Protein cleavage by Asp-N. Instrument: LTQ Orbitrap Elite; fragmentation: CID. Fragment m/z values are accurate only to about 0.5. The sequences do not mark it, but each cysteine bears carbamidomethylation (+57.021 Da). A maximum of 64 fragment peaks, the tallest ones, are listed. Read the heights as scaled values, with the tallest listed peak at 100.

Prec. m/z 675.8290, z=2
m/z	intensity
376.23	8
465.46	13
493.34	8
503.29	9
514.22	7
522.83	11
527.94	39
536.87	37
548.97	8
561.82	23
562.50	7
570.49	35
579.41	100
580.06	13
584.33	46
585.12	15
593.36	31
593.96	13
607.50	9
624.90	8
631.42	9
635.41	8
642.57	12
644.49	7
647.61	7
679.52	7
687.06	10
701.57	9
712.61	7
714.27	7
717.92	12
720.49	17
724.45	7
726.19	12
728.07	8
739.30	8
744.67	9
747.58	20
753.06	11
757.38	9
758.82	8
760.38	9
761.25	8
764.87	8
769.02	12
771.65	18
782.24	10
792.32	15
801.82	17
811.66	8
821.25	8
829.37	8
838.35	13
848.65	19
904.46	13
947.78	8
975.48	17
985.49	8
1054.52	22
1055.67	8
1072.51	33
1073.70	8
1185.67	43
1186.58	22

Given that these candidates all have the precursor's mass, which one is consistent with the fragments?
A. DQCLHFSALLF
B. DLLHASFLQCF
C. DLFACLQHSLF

The answer is DLFACLQHSLF, option C.

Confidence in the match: 99%
Ions assigned: 376.23 -> b3, 493.34 -> b8^2, 503.29 -> y4, 536.87 -> b9^2, 561.82 -> y9^2, 593.36 -> b10^2, 631.42 -> y5, 720.49 -> b6, 904.46 -> y7, 975.48 -> y8, 985.49 -> b8, 1054.52 -> b9-18, 1055.67 -> b9-18+i, 1072.51 -> b9, 1073.70 -> b9+i, 1185.67 -> b10, 1186.58 -> b10+i